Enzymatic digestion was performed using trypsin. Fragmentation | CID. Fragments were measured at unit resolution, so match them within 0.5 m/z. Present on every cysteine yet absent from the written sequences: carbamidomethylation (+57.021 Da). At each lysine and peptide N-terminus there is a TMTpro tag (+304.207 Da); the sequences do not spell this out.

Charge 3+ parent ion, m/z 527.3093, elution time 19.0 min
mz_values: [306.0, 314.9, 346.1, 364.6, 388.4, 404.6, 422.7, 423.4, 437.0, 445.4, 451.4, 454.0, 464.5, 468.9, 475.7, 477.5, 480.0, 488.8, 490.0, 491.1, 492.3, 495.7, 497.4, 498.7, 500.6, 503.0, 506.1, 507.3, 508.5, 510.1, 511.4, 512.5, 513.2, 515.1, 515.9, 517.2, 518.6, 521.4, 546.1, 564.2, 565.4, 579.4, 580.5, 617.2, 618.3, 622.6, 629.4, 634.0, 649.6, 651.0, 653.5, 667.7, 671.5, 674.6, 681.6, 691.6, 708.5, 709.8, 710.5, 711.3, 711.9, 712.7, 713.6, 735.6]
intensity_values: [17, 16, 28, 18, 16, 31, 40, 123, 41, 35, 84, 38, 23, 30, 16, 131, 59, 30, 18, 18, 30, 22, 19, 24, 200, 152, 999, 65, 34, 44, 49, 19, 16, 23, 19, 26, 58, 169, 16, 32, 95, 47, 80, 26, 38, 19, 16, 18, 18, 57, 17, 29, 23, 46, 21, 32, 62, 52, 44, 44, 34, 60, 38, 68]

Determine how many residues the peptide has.
Peptide length = 8 residues.

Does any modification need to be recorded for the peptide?
Yes, specifically oxidation on M1.

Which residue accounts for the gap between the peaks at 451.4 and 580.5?
Gap of 129.1 observed, consistent with residue mass 129.0 for glutamate (E).

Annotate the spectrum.
451.4 is y1, 580.5 is y2, 708.5 is y3, 423.4 is y4²⁺, 735.6 is b4, 521.4 is parent-H2O³⁺

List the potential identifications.
  M[Oxidation]GLLHQEK (prob. 95%)

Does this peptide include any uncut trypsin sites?
Zero missed sites.

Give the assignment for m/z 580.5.
m/z 580.5: y2, the last 2 residues (EK), charge 1+.

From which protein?
Forkhead box protein O1 (FOXO1, Q12778), residues 590 to 597.

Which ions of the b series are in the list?
b4.